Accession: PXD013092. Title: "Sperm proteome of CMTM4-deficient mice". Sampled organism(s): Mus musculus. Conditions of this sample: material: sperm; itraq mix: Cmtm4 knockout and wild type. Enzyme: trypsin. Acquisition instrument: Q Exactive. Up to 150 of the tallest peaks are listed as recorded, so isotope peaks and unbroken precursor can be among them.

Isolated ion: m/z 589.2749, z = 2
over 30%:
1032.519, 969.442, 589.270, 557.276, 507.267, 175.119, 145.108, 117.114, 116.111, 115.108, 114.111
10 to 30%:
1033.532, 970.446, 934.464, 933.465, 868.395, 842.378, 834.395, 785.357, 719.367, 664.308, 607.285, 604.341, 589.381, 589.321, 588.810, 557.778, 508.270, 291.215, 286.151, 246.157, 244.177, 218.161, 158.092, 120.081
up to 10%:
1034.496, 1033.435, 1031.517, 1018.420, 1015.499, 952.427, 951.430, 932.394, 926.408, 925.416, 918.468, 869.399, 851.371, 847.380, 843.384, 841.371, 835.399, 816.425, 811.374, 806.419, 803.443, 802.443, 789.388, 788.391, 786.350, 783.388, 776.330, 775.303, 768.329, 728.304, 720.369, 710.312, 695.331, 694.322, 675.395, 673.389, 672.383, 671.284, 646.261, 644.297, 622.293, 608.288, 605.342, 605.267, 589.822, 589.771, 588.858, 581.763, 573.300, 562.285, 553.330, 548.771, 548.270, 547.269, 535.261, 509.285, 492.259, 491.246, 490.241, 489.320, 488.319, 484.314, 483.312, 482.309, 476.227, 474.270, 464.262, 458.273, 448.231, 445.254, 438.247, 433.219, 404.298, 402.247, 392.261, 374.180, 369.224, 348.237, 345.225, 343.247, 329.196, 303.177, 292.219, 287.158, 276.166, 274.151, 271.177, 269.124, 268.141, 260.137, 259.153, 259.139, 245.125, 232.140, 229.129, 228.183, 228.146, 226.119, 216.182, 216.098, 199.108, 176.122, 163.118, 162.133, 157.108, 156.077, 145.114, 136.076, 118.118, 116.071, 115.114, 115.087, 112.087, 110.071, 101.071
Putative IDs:
* (itraq4)-TM(ox)YDGFQR [secure, 99%]
Modified residues: an iTRAQ 4-plex tag on the N-terminus and oxidation on M2; Molecular formula: C48[13C]3H76N13[15N]O16S; Error: -0.3 ppm; Bond coverage: 7 of 7; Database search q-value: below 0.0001; From protein: Long-chain-fatty-acid--CoA ligase 1 (Acsl1, P41216); Position in protein: 92-99; Species: Mus musculus; Measured neutral mass: 1176.535 Da; Stretches of unproven order: none
Fragment annotation: 101.071 -> imm Q, 112.087 -> imm R-NH3, 114.111 -> reporter ion, 115.108 -> reporter ion, 115.114 -> reporter ion, 116.111 -> reporter ion, 117.114 -> reporter ion, 118.118 -> reporter ion isotope, 120.081 -> imm F, 136.076 -> imm Y, 145.108 -> intact tag, 157.108 -> y1-H2O, 158.092 -> y1-NH3, 175.119 -> y1, 176.122 -> y1 isotope, 218.161 -> a1, 246.157 -> b1, 286.151 -> y2-NH3, 303.177 -> y2, 329.196 -> b2-CH4SO, 433.219 -> y3-NH3, 490.241 -> y4-NH3, 492.259 -> b3-CH4SO, 507.267 -> y4, 508.270 -> y4 isotope, 557.276 -> prec-CH4SO++, 557.778 -> prec-CH4SO++ isotope, 605.267 -> y5-NH3, 607.285 -> b4-CH4SO, 608.288 -> b4-CH4SO isotope, 622.293 -> y5, 664.308 -> b5-CH4SO, 671.284 -> b4, 728.304 -> b5, 768.329 -> y6-NH3, 785.357 -> y6, 811.374 -> b6-CH4SO, 868.395 -> y7-CH4SO, 869.399 -> y7-CH4SO isotope, 932.394 -> y7